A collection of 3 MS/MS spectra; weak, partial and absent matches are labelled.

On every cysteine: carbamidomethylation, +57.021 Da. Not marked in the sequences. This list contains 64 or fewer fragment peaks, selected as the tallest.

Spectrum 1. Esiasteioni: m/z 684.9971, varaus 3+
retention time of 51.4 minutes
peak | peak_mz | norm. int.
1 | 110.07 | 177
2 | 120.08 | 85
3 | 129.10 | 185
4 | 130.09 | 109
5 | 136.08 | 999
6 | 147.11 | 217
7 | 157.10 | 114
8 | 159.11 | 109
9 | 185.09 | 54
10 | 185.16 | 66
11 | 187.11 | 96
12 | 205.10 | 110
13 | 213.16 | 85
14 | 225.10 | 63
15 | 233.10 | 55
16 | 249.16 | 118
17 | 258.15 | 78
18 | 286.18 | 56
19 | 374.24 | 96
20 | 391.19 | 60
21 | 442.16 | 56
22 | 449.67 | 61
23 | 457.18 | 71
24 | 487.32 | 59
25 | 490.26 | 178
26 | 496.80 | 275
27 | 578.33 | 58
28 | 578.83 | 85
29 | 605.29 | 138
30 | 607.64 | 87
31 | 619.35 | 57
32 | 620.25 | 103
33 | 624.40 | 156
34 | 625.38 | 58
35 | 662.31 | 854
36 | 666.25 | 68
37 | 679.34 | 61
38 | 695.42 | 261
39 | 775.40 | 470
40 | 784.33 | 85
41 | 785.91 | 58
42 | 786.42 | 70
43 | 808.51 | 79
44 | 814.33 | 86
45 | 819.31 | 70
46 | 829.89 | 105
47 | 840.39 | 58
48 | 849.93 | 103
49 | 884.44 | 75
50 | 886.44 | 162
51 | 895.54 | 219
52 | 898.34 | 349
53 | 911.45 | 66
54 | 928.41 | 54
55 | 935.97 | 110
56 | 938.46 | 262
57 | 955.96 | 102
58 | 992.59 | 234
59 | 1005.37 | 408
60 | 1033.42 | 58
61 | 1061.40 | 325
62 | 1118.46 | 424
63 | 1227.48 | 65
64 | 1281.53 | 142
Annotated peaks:
147.11: y1 +K
374.24: y3 +VQ
487.32: y4 +L
695.42: y6 +AH
808.51: y7 +I
895.54: y8 +S
992.59: y9 +P
496.80: y9++
578.33: y10++ +Y
607.64: y15+++
233.10: b2 +TM
457.18: b4 +SH
620.25: b5 +Y
898.34: b7 +YD
449.67: b7++
1061.40: b8 +Y
840.39: b14++
129.10: y1-H2O
130.09: y1-NH3
258.15: y2-NH3
1227.48: b10-H2O
205.10: a2
679.34: precursor-NH3+++
157.10: internal PS-CO
185.09: internal PS
185.16: internal LV-CO
213.16: internal LV
225.10: internal SH
442.16: internal YYD
619.35: internal PSIAHL
110.07: immonium H
136.08: immonium Y
Match: TMSHYYDYPSIAHLVQK
Match confidence: 0.90
Other candidates: nothing close
Elemental formula: C94H137N23O27S
Intensity explained: 50%
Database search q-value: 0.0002
Organism: Mus musculus

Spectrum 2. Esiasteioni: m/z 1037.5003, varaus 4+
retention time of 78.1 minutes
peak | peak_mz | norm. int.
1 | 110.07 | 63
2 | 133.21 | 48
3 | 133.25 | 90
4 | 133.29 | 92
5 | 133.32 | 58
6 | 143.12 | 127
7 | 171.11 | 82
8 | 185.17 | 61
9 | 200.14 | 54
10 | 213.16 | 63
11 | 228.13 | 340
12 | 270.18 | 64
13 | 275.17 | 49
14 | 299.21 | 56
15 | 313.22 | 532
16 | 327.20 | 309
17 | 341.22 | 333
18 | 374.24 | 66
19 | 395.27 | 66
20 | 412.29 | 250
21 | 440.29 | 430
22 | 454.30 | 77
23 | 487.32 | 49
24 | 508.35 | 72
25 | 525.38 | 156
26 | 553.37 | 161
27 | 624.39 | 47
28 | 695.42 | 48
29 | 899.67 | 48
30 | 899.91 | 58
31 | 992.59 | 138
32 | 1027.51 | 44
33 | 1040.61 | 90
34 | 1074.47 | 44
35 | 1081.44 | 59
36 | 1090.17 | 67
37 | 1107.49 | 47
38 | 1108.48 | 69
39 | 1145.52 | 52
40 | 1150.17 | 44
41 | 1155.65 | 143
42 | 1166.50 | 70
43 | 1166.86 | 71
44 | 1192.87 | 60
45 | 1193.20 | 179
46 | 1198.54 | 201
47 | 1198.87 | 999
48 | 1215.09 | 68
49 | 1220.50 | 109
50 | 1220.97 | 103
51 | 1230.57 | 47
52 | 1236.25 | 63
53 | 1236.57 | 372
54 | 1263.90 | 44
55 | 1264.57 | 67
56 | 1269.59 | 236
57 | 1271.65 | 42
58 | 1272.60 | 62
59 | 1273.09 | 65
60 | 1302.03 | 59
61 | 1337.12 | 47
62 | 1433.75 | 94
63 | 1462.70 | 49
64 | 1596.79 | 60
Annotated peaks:
275.17: y2 +QK
374.24: y3 +V
487.32: y4 +L
624.39: y5 +H
695.42: y6 +A
992.59: y9 +PSI
1155.65: y10 +Y
1433.75: y12 +YD
1215.09: y20++
1272.60: y21++ +N[Deamidated]
1337.12: y22++ +E
1090.17: y27+++
1198.87: y30+++ +PND
1236.57: y31+++ +L
1269.59: y32+++ +V
171.11: b2 +LG
228.13: b3 +G
341.22: b4 +I
440.29: b5 +V
553.37: b6 +L
1198.54: b22-H2O++
143.12: a2
200.14: a3
313.22: a4
412.29: a5
525.38: a6
185.17: internal IV-CO
213.16: internal IV
270.18: internal GIV
327.20: internal GGIV
110.07: immonium H
Match: LGGIVLPNDGQCHLEN[Deamidated]NVYTMSHYYDYPSIAHLVQK
Match confidence: 0.80
Other candidates: LGGIVLPNDGQCHLENN[Deamidated]VYTMSHYYDYPSIAHLVQK 0.15
Organism: Mus musculus

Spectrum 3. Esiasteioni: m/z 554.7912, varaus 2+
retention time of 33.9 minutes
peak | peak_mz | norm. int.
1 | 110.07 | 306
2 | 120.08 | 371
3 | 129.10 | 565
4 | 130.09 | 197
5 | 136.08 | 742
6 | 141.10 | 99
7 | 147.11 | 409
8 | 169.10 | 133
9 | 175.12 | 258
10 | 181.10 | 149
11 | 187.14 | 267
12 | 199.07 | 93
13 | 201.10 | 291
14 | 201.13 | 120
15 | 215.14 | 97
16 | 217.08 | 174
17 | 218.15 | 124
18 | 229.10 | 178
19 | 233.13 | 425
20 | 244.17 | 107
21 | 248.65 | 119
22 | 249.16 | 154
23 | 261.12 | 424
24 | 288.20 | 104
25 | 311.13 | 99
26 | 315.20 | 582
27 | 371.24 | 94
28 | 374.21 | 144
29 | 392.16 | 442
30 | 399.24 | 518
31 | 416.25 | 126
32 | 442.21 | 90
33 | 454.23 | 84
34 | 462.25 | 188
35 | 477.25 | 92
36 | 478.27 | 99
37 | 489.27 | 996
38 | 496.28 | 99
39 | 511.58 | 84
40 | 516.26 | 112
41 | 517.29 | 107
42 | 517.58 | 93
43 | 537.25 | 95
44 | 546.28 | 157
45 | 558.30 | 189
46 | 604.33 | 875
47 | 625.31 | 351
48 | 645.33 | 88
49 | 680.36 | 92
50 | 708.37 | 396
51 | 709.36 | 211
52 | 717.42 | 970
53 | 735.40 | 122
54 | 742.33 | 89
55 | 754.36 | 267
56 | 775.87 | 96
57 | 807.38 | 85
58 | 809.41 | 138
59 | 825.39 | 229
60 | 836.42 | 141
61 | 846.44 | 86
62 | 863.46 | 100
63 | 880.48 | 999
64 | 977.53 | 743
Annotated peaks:
147.11: y1 +K
218.15: y2 +A
315.20: y3 +P
416.25: y4 +T
517.29: y5 +T
604.33: y6 +S
717.42: y7 +I
880.48: y8 +Y
977.53: y9 +P
489.27: y9++
229.10: b2 +MP
392.16: b3 +Y
129.10: y1-H2O
130.09: y1-NH3
201.13: y2-NH3
863.46: y8-NH3
201.10: a2
546.28: precursor-NH3++
141.10: internal PA-CO
169.10: internal PA
233.13: internal PY-CO
261.12: internal PY
374.21: internal PYI
136.08: immonium Y
Match: MPYISTTPAK
Match confidence: 0.99
Other candidates: nothing close
Elemental formula: C50H81N11O15S
Intensity explained: 60%
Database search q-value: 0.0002
Organism: Mus musculus

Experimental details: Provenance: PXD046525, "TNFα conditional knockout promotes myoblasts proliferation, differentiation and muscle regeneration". Sample origin: Mus musculus. Sample conditions: material: primary myoblasts; genotype: floxed control (Tnf flox); time: 2 days differentiation; extract: cytoplasmic protein fraction. Proteins were digested with trypsin. Instrument: Orbitrap Exploris 480 (fragmentation by HCD).